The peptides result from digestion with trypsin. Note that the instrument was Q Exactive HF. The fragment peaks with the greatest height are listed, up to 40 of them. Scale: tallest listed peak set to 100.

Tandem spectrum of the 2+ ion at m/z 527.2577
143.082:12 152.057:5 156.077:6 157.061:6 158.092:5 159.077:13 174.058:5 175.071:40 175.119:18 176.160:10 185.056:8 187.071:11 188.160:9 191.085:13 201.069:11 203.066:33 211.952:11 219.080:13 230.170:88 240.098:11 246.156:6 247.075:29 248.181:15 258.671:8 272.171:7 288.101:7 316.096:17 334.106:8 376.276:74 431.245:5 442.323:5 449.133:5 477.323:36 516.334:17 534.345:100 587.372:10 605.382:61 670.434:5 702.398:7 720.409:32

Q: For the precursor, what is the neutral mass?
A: The expression (m/z − 1.00728) × 2 evaluates to 1052.501 Da.

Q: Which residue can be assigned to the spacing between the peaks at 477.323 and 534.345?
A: Taking the difference yields 57.022, in agreement with glycine (G), residue mass 57.021.

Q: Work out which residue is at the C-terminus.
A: K (lysine).

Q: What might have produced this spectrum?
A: DSMDAGTK(+229.16)
Posterior probability: 99%
Competing matches: nothing close

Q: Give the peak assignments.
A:
| m/z | ion |
|---|---|
| 159.077 | internal-GT |
| 175.071 | a2 |
| 185.056 | b2-H2O |
| 187.071 | internal-DA |
| 191.085 | internal-SM-CO |
| 201.069 | internal-SM-H2O |
| 203.066 | b2 |
| 219.080 | internal-SM |
| 230.170 | whole tag |
| 247.075 | internal-MD |
| 316.096 | b3-H2O |
| 334.106 | b3 |
| 376.276 | y1 |
| 449.133 | b4 |
| 477.323 | y2 |
| 516.334 | y3-H2O |
| 534.345 | y3 |
| 587.372 | y4-H2O |
| 605.382 | y4 |
| 702.398 | y5-H2O |
| 720.409 | y5 |

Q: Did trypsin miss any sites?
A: No site was missed.

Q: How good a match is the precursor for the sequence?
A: The calculated m/z comes out at 527.2578, for an error of -0.3 ppm.

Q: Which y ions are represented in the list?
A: y1, y2, y3, y4 and y5.

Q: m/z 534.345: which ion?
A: The peak at m/z 534.345 comes from y3, that is, the last 3 residues (GTK), charge 1+.